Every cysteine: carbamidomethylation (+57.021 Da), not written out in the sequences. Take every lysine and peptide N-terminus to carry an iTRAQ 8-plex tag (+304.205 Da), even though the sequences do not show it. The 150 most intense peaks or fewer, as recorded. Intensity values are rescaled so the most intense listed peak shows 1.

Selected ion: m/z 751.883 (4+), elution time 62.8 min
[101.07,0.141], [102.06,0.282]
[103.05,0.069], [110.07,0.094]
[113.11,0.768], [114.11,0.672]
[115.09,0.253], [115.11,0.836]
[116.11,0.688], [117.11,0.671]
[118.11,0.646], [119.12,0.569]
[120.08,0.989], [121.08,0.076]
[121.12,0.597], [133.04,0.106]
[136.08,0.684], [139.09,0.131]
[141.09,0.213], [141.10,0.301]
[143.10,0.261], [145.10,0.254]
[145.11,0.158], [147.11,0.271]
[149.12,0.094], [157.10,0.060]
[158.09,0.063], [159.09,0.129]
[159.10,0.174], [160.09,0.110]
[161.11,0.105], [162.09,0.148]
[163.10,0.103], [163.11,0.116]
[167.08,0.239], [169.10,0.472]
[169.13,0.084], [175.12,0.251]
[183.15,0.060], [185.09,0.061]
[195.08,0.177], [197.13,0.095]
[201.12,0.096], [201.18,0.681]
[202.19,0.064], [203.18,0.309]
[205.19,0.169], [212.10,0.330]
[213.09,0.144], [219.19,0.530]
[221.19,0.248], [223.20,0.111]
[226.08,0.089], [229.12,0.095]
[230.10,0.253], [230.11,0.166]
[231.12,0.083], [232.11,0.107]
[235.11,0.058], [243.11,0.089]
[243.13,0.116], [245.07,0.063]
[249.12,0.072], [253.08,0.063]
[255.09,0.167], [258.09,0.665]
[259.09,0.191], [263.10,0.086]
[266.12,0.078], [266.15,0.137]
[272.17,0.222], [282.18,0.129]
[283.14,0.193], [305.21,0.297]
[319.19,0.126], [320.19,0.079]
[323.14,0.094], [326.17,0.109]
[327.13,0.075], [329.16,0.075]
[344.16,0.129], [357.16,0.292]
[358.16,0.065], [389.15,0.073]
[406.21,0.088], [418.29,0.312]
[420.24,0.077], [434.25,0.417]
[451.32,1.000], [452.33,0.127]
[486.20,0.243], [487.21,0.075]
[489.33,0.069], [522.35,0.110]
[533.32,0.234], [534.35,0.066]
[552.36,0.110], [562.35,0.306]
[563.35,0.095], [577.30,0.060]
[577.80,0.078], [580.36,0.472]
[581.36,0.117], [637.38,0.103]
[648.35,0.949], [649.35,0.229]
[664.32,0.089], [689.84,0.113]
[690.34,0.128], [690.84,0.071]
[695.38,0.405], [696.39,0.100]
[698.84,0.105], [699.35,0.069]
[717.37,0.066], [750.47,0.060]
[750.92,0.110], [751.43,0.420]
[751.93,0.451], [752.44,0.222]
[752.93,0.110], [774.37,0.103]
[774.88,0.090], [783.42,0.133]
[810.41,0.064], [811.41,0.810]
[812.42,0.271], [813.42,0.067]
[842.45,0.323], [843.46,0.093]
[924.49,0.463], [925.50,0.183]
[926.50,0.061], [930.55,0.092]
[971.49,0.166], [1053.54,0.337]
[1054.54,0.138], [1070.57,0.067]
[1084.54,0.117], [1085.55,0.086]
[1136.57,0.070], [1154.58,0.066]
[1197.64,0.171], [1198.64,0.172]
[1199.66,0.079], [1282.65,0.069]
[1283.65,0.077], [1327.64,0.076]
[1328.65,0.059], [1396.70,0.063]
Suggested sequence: EVDYLETQNPALPCVEFDEK, probability 0.99
Modifications: only the fixed ones; Matched intensity: 51%; Cleavages seen: 16 of 19; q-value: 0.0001; Protein match: Olfactomedin-like protein 3 (OLFML3, Q9NRN5); Organism: Homo sapiens; Measured neutral mass: 3003.503 Da
Peak assignments: 451.32 [y(1)] | 580.36 [y(2)] | 695.38 [y(3)] | 842.45 [y(4)] | 971.49 [y(5)] | 1070.57 [y(6)] | 1327.64 [y(8)] | 664.32 [y(8)^2+] | 434.25 [b(1)] | 533.32 [b(2)] | 648.35 [b(3)] | 811.41 [b(4)] | 924.49 [b(5)] | 1053.54 [b(6)] | 1154.58 [b(7)] | 1282.65 [b(8)] | 1396.70 [b(9)] | 562.35 [y(2)-18] | 1136.57 [b(7)-18] | 783.42 [a(4)] | 282.18 [int. PAL] | 283.14 [int. NPA] | 344.16 [int. TQN] | 357.16 [int. PCV] | 389.15 [int. CVE] | 486.20 [int. PCVE] | 101.07 [imm. Q] | 102.06 [imm. E] | 133.04 [imm. C(cam)] | 136.08 [imm. Y] | 305.21 [cleaved tag] | 113.11 [tag reporter] | 114.11 [tag reporter] | 115.11 [tag reporter] | 116.11 [tag reporter] | 117.11 [tag reporter] | 118.11 [tag reporter] | 119.12 [tag reporter] | 121.12 [tag reporter] | 358.16 [int. PCV iso1] | 487.21 [int. PCVE iso1] | 563.35 [y(2)-18 iso1] | 581.36 [y(2) iso1] | 649.35 [b(3) iso1] | 696.39 [y(3) iso1] | 812.42 [b(4) iso1] | 813.42 [b(4) iso2] | 843.46 [y(4) iso1] | 925.50 [b(5) iso1] | 926.50 [b(5) iso2] | 1054.54 [b(6) iso1] | 1283.65 [b(8) iso1] | 1328.65 [y(8) iso1]

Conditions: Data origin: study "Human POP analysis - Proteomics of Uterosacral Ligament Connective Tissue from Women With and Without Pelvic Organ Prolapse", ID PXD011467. Material from Homo sapiens was analysed. Experimental condition: material: uterosacral ligament connective tissue. Digestion enzyme: trypsin. The mass spectrometer used for acquisition was Q Exactive.